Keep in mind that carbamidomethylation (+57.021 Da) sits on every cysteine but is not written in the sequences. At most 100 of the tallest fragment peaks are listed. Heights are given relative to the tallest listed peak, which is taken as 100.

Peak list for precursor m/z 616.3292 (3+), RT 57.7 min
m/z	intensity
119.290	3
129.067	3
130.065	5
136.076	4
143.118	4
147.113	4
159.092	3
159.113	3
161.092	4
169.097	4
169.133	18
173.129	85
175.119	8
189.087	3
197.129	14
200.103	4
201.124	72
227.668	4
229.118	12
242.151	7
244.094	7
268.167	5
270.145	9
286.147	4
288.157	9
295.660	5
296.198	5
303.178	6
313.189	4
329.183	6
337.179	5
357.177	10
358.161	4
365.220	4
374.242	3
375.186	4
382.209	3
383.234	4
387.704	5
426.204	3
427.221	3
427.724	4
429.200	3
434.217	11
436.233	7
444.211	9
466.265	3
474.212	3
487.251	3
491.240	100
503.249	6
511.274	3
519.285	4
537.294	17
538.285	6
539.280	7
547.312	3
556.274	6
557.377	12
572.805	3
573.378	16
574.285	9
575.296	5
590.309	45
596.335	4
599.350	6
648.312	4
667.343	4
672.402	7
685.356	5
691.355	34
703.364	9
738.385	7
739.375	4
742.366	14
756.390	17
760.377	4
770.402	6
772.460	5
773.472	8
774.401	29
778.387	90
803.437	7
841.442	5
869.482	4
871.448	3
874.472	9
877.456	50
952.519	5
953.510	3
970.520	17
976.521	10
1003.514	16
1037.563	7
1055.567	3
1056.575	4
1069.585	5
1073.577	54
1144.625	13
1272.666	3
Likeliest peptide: SLSSSLQAPVVSTVGMQR
Confidence: very high
Error: +2.1 ppm
Matched intensity: 74%
Bond coverage: 15 of 17
Protein's organism: Homo sapiens
Peak annotations: 161.092: internal ST-CO, 169.097: internal AP, 169.133: internal PV-CO, 173.129: a2, 175.119: y1, 189.087: internal ST, 197.129: internal PV, 200.103: internal QA, 201.124: b2, 242.151: internal LQ, 268.167: internal APV, 270.145: b3-H2O, 286.147: y2-NH3, 288.157: b3, 295.660: y5++, 296.198: internal PVV, 303.178: y2, 313.189: internal LQA, 329.183: internal SLQ, 337.179: y6-H2O++, 357.177: b4-H2O, 375.186: b4, 434.217: y3, 444.211: b5-H2O, 474.212: y4-NH3, 491.240: y4, 537.294: y10++, 547.312: a6, 572.805: y11++, 575.296: b6, 590.309: y5, 685.356: b7-H2O, 691.355: y6, 703.364: b7, 756.390: b8-H2O, 760.377: y7-H2O, 774.401: b8, 778.387: y7, 871.448: b9, 877.456: y8, 952.519: b10-H2O, 953.510: b10-NH3, 970.520: b10, 976.521: y9, 1055.567: y10-H2O, 1069.585: b11, 1073.577: y10, 1144.625: y11, 1272.666: y12

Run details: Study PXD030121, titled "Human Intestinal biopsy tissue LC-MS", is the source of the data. Sample species: Homo sapiens. Proteomic analysis of colon biopsy tissue from ulcerative colitis patients, comparing responders and non-responders to infliximab, and severe versus mild disease without infliximab history. The aim is to identify candidate drug targets and predictors of non-response to infliximab. Experimental condition: material: colon biopsy tissue; clinical group: severe ulcerative colitis; treatment: none (no infliximab history). The protein sample was treated with trypsin for digestion. Tandem mass spectra were obtained on Orbitrap Exploris 480 by means of HCD fragmentation.